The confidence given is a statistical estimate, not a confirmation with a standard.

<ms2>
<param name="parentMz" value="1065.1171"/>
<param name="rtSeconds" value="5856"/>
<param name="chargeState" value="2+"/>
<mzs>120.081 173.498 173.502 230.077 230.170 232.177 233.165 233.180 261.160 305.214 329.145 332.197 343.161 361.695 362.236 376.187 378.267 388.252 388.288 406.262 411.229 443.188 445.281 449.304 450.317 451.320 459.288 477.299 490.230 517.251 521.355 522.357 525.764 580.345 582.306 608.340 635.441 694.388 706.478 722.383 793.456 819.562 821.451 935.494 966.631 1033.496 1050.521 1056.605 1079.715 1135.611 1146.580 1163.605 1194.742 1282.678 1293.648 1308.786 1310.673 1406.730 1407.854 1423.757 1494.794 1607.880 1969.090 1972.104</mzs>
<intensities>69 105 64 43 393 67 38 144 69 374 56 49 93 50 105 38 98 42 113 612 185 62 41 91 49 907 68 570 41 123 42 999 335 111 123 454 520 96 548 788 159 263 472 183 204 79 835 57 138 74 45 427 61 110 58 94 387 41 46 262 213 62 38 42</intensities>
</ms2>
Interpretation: (+304.21)-TAMNVNDLFLAIAK(+304.21)
Estimated confidence: 99%
PTMs: a TMTpro tag on the N-terminus and a TMTpro tag on K14; Formula: C84[13C]14H163N19[15N]4O26S; Share of listed intensity explained: 85%; Backbone bonds with an ion: 13 of 13; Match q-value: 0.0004; Protein match: small monomeric GTPase (Rab5b, F7F3T1); Location: 166-179; Precursor neutral mass: 2128.220 Da
Interpreted peaks:
m/z 120.081: immonium F
m/z 230.077: ND internal
m/z 233.165: LF-CO internal
m/z 261.160: LF internal
m/z 305.214: whole tag
m/z 329.145: VND internal
m/z 332.197: FLA internal
m/z 343.161: NDL internal
m/z 376.187: DLF internal
m/z 378.267: a1
m/z 406.262: b1
m/z 443.188: NVND internal
m/z 445.281: LFLA internal
m/z 449.304: a2
m/z 451.320: y1
m/z 459.288: b2-H2O
m/z 477.299: b2
m/z 490.230: NDLF internal
m/z 522.357: y2
m/z 580.345: a3
m/z 608.340: b3
m/z 635.441: y3
m/z 694.388: a4
m/z 706.478: y4
m/z 722.383: b4
m/z 793.456: a5
m/z 819.562: y5
m/z 821.451: b5
m/z 935.494: b6
m/z 966.631: y6
m/z 1033.496: b7-NH3
m/z 1050.521: b7
m/z 1056.605: parent-NH3(2+)
m/z 1079.715: y7
m/z 1135.611: a8
m/z 1146.580: b8-NH3
m/z 1163.605: b8
m/z 1194.742: y8
m/z 1282.678: a9
m/z 1293.648: b9-NH3
m/z 1308.786: y9
m/z 1310.673: b9
m/z 1406.730: b10-NH3
m/z 1407.854: y10
m/z 1423.757: b10
m/z 1494.794: b11
m/z 1607.880: b12

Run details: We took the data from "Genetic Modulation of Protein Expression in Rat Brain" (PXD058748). The biological material was derived from Rattus norvegicus. Experimental condition: material: whole brain. The digest was prepared with trypsin. Measured on Orbitrap Fusion (HCD).